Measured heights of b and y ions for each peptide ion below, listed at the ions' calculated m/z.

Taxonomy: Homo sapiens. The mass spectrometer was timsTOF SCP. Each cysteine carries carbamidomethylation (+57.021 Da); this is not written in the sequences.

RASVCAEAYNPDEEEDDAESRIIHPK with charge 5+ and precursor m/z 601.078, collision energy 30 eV
| 315.178 | 293 | = b3
| 381.224 | 539 | = y3
| 414.246 | 999 | = b4
| 423.200 | 650 | = b8++
| 490.288 | 571 | = y8++
| 574.277 | 555 | = b5
| 640.833 | 555 | = y11++
| 645.314 | 79 | = b6
| 705.355 | 516 | = y12++
| 769.876 | 507 | = y13++
| 774.356 | 380 | = b7
| 834.397 | 468 | = y14++
| 845.393 | 262 | = b8
| 940.437 | 365 | = y16++
| 997.458 | 365 | = y17++
| 1122.500 | 365 | = b10

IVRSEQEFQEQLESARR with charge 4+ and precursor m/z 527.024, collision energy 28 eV
| 309.670 | 315 | = y5++
| 369.261 | 173 | = b3
| 402.257 | 236 | = y3
| 430.241 | 256 | = y7++
| 489.289 | 201 | = y4
| 494.762 | 433 | = y8++
| 495.256 | 35 | = b8++
| 558.791 | 999 | = y9++
| 559.285 | 409 | = b9++
| 585.336 | 197 | = b5
| 618.332 | 350 | = y5
| 632.326 | 94 | = y10++
| 696.847 | 165 | = y11++
| 713.394 | 173 | = b6
| 731.416 | 181 | = y6
| 842.437 | 169 | = b7

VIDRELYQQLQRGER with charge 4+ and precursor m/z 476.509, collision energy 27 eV
| 323.175 | 179 | = y5++
| 328.187 | 75 | = b3
| 361.183 | 578 | = y3
| 363.711 | 404 | = b6++
| 379.717 | 266 | = y6++
| 443.746 | 231 | = y7++
| 484.288 | 352 | = b4
| 507.776 | 999 | = y8++
| 509.272 | 115 | = b8++
| 589.307 | 676 | = y9++
| 613.330 | 554 | = b5
| 645.343 | 214 | = y5
| 645.849 | 300 | = y10++
| 710.371 | 375 | = y11++
| 726.414 | 271 | = b6
| 771.923 | 277 | = b12++
| 1017.536 | 225 | = b8